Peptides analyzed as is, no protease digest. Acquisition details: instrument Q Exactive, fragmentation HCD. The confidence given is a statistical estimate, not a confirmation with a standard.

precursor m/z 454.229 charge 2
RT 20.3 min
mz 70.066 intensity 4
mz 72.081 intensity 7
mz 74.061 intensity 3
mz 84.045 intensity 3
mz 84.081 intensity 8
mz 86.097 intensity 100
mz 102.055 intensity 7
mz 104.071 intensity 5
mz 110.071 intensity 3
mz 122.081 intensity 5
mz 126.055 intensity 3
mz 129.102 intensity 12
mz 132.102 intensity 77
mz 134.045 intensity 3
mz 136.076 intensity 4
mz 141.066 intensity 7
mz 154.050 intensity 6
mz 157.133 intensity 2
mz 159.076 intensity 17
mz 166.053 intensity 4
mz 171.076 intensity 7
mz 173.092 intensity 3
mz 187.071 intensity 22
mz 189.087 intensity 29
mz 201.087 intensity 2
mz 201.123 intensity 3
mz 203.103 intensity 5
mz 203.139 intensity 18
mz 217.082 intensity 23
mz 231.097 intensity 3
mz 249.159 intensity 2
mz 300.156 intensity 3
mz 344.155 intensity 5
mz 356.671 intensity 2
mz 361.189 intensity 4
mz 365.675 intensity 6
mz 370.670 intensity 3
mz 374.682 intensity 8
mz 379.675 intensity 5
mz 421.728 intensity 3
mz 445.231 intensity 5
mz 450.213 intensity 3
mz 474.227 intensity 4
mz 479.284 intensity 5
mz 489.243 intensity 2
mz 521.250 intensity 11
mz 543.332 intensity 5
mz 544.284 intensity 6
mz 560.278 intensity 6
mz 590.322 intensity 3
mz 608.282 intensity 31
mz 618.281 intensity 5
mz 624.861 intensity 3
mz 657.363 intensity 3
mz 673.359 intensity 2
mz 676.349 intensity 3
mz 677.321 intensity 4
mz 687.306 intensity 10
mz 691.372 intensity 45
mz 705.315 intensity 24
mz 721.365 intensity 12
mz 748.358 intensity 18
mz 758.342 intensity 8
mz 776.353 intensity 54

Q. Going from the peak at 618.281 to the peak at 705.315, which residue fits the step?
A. Gap 87.034: serine (S), residue mass 87.032.

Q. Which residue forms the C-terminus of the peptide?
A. L/I, leucine or isoleucine.

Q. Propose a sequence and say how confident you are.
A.
#1 SETRSGSAL, 99%

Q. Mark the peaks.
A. 132.102 y_1, 203.139 y_2, 590.322 y_6, 691.372 y_7, 217.082 b_2, 474.227 b_4, 618.281 b_6, 705.315 b_7, 776.353 b_8, 673.359 y_7-H2O, 687.306 b_7-H2O, 344.155 b_7-H2O++, 758.342 b_8-H2O, 379.675 b_8-H2O++, 189.087 a_2, 677.321 a_7, 748.358 a_8, 141.066 int(SA-H2O), 159.076 int(SA), 203.103 int(ET-CO), 231.097 int(ET), 74.061 T immonium, 84.045 E-H2O immonium, 86.097 L/I immonium, 102.055 E immonium

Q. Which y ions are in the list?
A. y1, y2, y6 and y7.

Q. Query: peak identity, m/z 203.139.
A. The signal at m/z 203.139 is annotated y_2: the last 2 residues (AL), charge 1+.